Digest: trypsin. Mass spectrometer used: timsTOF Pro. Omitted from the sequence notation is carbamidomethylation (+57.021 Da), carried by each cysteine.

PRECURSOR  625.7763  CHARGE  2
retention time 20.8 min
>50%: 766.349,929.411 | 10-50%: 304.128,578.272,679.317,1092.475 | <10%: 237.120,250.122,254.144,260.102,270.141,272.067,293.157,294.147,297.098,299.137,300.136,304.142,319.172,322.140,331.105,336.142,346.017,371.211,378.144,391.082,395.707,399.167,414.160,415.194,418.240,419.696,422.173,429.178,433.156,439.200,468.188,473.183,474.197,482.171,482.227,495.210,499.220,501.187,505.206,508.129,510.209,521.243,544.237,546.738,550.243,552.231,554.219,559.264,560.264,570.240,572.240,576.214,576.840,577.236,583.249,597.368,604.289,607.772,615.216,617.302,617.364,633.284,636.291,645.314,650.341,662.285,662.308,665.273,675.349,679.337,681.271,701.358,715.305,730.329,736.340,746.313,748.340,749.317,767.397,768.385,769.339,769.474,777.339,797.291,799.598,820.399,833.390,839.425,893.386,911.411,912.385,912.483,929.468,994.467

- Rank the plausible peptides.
  GTYYSTCVSGR
Conf.: near certain

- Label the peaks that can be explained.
  y3 (319.17) | y4 (418.24) | y5 (578.27) | y6 (679.32) | y7 (766.35) | y8 (929.41) | y9 (1092.48) | y9^2 (546.74) | b3 (322.14) | b5 (572.24) | y5-H2O (560.26) | y6-NH3 (662.29) | y7-H2O (748.34) | y7-NH3 (749.32) | y8-H2O (911.41) | y8-NH3 (912.39) | b3-H2O (304.13) | b5-H2O (554.22) | a3 (294.15) | a5 (544.24)

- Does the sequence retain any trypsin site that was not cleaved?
  No site was missed.